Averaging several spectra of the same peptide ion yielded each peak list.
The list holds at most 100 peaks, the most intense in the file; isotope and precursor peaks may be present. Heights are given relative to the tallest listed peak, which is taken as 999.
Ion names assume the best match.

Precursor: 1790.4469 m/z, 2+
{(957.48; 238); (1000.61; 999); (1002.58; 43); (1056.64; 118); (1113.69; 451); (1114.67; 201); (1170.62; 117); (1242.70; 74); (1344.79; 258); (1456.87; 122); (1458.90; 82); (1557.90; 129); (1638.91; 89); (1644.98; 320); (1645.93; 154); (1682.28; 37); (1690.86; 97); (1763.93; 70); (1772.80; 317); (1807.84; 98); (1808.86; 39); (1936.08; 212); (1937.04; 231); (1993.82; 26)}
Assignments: 957.48 -> b7; 1000.61 -> y6; 1056.64 -> b8; 1113.69 -> y7; 1114.67 -> y7 13C; 1242.70 -> y8; 1456.87 -> y10; 1458.90 -> b11 or y23-H2O++; 1557.90 -> y11; 1644.98 -> y12; 1645.93 -> y12 13C; 1690.86 -> b13-H2O; 1772.80 -> y13; 1807.84 -> b14; 1808.86 -> b14 13C; 1936.08 -> b15; 1937.04 -> b15 13C
Ranking: {"[+304.2054]-GLNGVPDVIEC[+57.0215]SYVQSTITELPFFASK[+304.2054]": "90%"}
Chemical formula: C148[13C]14H255N37[15N]2O49S | Monoisotopic mass: 3578.8792 Da | Backbone bonds with an ion: 9 of 26 | Protein match: Malate dehydrogenase 1, mitochondrial (At1g53240, Q9ZP06) | Organism: Arabidopsis thaliana | Order not shown by the fragments: G1-D7, I9-V14, I18-T19, P22-K27

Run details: The sample originates from Arabidopsis thaliana. Fragment ions were generated by CID. MS2 resolution: low (0.5 m/z tolerance).